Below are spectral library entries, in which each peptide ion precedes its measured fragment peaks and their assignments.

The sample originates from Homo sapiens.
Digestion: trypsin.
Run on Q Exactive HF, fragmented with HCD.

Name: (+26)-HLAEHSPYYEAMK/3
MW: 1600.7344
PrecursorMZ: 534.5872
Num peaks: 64
110.072 65 H immonium
113.071 30
120.081 65
126.055 12
129.103 42 y1-H2O
130.087 23 y1-NH3
136.076 49 Y immonium
136.087 14 a1
147.113 31 y1
161.074 13
164.082 15 b1
175.119 22
193.097 10
201.124 18
229.118 7
231.098 23
233.129 10
233.165 21
261.123 9 y2-NH3
277.167 13 b2
283.145 13
293.660 8
307.657 23 b5(2+)
310.178 10
337.175 6
348.204 8 b3
349.193 7 y3
351.174 12 b6(2+)
364.150 8 int YEA
407.552 17
439.902 38
472.257 8
477.247 32 b4
478.243 9
481.230 7 b8(2+)
502.293 6
513.283 8
553.244 7
562.299 8
575.746 7
588.293 7
610.824 100
614.303 8 b5
620.285 10
624.267 8 y5-NH3
636.823 15
641.293 9 y5
650.841 8
659.352 65
662.277 12
670.817 7
671.341 15
681.350 6
683.328 7 b6-H2O
699.367 7
707.877 43
751.390 14
758.483 15
774.410 7
796.378 8
804.359 10 y6
824.467 8
828.366 8
901.413 13 y7
Conf.: 85%